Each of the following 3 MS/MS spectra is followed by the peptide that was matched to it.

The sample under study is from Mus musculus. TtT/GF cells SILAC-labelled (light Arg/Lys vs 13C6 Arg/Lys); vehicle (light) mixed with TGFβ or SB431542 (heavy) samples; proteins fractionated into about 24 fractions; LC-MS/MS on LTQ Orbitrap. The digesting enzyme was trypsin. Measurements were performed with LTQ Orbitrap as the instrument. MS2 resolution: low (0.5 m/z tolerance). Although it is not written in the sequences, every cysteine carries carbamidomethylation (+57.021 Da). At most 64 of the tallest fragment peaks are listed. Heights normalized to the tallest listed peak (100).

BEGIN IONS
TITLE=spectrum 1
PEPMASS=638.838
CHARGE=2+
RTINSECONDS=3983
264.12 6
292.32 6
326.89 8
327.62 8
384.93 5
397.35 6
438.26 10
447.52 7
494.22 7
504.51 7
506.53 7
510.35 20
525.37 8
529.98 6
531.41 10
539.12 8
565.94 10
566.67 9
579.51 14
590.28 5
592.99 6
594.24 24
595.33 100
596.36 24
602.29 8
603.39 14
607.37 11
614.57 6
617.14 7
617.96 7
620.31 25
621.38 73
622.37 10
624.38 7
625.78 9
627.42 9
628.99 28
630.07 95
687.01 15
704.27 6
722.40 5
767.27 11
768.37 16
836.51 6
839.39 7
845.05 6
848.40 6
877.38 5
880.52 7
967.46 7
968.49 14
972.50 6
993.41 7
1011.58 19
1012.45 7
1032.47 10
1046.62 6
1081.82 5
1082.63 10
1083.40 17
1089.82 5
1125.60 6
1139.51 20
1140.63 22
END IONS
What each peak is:
292.32	b3-H2O+
397.35	y3+
438.26	b5+
510.35	y4+
539.12	b6+
607.37	y5-H2O+
624.38	a7+
630.07	p-H2O++
767.27	b8+
839.39	y7+
880.52	b9+
967.46	y9+
993.41	b10-H2O+
1011.58	b10+
1012.45	b10+ iso1
1082.63	y10+
1139.51	y11+
Sequence: HGDGATLDIMLK[+6.0201]
Reliability: 99%
Organism: Mus musculus

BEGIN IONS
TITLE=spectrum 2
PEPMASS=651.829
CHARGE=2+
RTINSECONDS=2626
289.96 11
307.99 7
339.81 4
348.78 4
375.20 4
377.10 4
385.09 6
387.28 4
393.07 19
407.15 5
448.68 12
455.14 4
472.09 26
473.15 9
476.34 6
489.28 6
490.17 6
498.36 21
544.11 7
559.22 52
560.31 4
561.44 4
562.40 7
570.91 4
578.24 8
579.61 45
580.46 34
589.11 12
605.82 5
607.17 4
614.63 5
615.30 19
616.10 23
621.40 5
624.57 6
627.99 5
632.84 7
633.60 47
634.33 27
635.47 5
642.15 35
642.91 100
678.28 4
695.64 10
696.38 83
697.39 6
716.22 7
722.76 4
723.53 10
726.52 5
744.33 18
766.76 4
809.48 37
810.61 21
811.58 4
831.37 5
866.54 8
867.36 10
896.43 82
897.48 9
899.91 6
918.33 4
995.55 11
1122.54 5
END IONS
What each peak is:
289.96	b3-H2O+
307.99	b3+
348.78	y6++
385.09	y3+
407.15	b4+
448.68	y8++
455.14	y4-NH3+
472.09	y4+
473.15	y4+ iso1
498.36	y9++
559.22	y5+
560.31	y5+ iso1
579.61	y10++
607.17	b6+
642.91	p-H2O++
678.28	y6-H2O+
696.38	y6+
697.39	y6+ iso1
744.33	b7+
809.48	y7+
810.61	y7+ iso1
831.37	b8+
896.43	y8+
897.48	y8+ iso1
918.33	b9+
995.55	y9+
1122.54	b11+
Sequence: GSYVSIHSSGFR[+6.0201]
Reliability: 99%

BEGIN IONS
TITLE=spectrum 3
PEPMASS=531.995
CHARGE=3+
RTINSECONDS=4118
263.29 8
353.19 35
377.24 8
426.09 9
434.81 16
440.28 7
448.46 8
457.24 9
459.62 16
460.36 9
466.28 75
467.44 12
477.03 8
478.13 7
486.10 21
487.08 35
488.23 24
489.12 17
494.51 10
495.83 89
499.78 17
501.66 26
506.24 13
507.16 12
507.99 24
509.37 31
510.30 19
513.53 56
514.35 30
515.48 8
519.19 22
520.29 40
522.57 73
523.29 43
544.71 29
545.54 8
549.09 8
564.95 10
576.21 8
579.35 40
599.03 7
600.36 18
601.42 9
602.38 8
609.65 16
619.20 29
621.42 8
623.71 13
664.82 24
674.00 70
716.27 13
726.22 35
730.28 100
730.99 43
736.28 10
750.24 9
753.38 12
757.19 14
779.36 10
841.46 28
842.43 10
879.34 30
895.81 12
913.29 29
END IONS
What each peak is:
353.19	y3+
434.81	b7++
466.28	y4+
467.44	y4+ iso1
506.24	b4+
564.95	b9++
579.35	y5+
609.65	y10++
621.42	b10++
674.00	y11++
730.28	y12++
753.38	b6+
841.46	y7+
842.43	y7+ iso1
Sequence: K[+6.0201]IEEIK[+6.0201]DFLLTAR[+6.0201]
Reliability: 99%
Organism: Mus musculus